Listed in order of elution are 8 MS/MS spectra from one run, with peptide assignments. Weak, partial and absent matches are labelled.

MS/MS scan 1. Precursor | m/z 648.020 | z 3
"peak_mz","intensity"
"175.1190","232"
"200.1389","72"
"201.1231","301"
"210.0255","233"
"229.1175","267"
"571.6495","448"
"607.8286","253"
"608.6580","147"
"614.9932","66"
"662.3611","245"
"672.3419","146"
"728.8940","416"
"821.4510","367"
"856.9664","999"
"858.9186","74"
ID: VEAGKLEVRPETTQVER with an M+1 precursor
Chance of being right: 65%
Runners-up: VEAGKLEVRPESTQLER with an M+1 precursor (25%)
Different peptides fit this precursor.
Ion assignments under the best match: 175.1190 y1, 607.8286 y10^2, 672.3419 y11^2, 728.8940 y12^2, 821.4510 y14^2, 856.9664 y15^2, 571.6495 y15^3, 229.1175 b2, 201.1231 a2

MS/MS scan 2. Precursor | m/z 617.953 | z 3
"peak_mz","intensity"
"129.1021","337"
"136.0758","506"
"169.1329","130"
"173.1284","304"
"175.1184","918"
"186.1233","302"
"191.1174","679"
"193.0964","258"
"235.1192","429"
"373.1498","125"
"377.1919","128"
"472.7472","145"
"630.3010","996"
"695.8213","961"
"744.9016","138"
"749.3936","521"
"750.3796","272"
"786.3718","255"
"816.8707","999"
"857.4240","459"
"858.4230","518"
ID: AFNQMAEDVEQAGRER with an M+1 precursor
Chance of being right: 90%
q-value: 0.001
Ion assignments: 175.1184 y1, 472.7472 y8^2, 630.3010 y11^2, 695.8213 y12^2, 816.8707 y14^2, 191.1174 a2

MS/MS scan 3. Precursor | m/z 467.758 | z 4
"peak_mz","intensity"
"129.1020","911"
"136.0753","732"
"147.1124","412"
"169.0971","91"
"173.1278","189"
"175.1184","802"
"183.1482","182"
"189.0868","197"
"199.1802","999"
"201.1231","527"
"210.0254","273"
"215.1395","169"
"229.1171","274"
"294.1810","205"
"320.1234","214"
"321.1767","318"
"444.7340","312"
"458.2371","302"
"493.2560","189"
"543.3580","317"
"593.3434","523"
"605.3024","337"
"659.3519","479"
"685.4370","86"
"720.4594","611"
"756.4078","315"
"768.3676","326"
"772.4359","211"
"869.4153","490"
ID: LLELRPYITYFHSSK with an M+1 precursor
Chance of being right: 99%
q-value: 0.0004
Ion assignments: 147.1124 y1, 321.1767 y3, 458.2371 y4, 605.3024 y5, 768.3676 y6, 869.4153 y7, 756.4078 y12^2, 129.1020 y1-18, 199.1802 a2, 136.0753 Y immonium

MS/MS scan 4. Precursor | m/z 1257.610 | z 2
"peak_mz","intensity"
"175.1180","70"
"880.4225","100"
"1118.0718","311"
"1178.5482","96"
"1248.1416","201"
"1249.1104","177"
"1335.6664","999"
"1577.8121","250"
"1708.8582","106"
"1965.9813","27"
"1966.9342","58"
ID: YDGLVEQMGGKPTTGVGFAMGIER with an M+1 precursor
Chance of being right: 90%
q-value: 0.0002
Ion assignments: 175.1180 y1, 880.4225 y8, 1335.6664 y13, 1577.8121 y16, 1708.8582 y17, 1965.9813 y19, 1118.0718 y22^2, 1178.5482 b11

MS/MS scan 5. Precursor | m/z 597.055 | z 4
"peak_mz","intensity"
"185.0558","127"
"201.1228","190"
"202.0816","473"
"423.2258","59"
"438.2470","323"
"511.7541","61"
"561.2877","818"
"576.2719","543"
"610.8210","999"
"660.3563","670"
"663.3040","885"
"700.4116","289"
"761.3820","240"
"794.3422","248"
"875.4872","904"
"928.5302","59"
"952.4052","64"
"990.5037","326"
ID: KHREAGDDLVVVLSAMSGETNR with an M+1 precursor
Chance of being right: 90%
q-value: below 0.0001
Ion assignments: 576.2719 y5, 663.3040 y6, 794.3422 y7, 952.4052 y9, 511.7541 b9^2, 561.2877 b10^2, 610.8210 b11^2, 660.3563 b12^2, 201.1228 internal-LS

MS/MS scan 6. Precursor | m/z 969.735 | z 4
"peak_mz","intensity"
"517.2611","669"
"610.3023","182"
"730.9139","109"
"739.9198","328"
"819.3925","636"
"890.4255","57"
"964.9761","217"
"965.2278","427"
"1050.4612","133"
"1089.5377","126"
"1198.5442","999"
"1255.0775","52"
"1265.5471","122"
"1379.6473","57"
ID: EIMHVVSGALTVKLPGSDNWETFNAGDKFNVPADSK with an M+2 precursor
Chance of being right: 60%
Ion assignments: 517.2611 y5, 1198.5442 y22^2, 1255.0775 y23^2, 610.3023 b5, 739.9198 b14^2, 730.9139 b14-18^2, 964.9761 p-17^4, 965.2278 p-17^4 isotope

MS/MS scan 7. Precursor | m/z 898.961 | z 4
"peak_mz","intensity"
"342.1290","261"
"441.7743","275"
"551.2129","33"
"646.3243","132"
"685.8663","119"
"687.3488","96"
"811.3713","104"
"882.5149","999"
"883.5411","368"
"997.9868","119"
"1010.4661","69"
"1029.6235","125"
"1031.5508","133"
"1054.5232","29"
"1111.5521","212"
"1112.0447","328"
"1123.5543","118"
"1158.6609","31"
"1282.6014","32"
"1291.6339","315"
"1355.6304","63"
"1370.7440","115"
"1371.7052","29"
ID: MIENFWKDKYPAGITAEINPDEFPNIQAVLK with an M+1 precursor
Chance of being right: 55%
Runners-up: MIENFWKDKYPAGITAEIN(+0.98)PDEFPNIQAVLK (5%)
Either deamidation, or the instrument picked a heavier isotope.
Ion assignments under the best match: 441.7743 y8^2, 1029.6235 y9, 1158.6609 y10, 1370.7440 y12, 685.8663 y12^2, 1355.6304 b10, 997.9868 b17^2, 1054.5232 b18^2, 1111.5521 b19^2, 342.1290 internal-PDE, 1112.0447 b19^2 isotope

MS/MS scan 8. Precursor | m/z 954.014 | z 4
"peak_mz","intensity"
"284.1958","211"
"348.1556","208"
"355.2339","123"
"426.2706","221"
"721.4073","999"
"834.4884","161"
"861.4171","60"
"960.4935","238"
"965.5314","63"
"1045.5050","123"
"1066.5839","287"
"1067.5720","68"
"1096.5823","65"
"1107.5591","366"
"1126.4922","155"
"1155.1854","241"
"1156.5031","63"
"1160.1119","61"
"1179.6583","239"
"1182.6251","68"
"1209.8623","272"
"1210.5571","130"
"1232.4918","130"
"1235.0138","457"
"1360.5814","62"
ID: AVLAELAELGGQISPSPKDAAANSELVITMLPAAAHVR with an M+2 precursor
Chance of being right: 35%
Runners-up: AVLAELAELGGQISPSPKDAAAN(+0.98)SELVITMLPAAAHVR with an M+1 precursor (20%); AVLAELAELGGQ(+0.98)ISPSPKDAAANSELVITMLPAAAHVR with an M+1 precursor (5%)
Either deamidation, or the instrument picked a heavier isotope.
Ion assignments under the best match: 721.4073 y7, 834.4884 y8, 965.5314 y9, 1066.5839 y10, 1179.6583 y11, 284.1958 b3, 355.2339 b4

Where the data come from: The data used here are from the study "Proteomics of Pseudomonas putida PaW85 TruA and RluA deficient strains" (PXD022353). Taxon: Pseudomonas putida KT2440. Conditions of this sample: strain: PaW85 (KT2440 isogenic); material: whole cells; genotype: wild type; medium: M9 glucose + casamino acids; time: mid-log phase. Protein cleavage by trypsin. Source instrument: LTQ Orbitrap XL.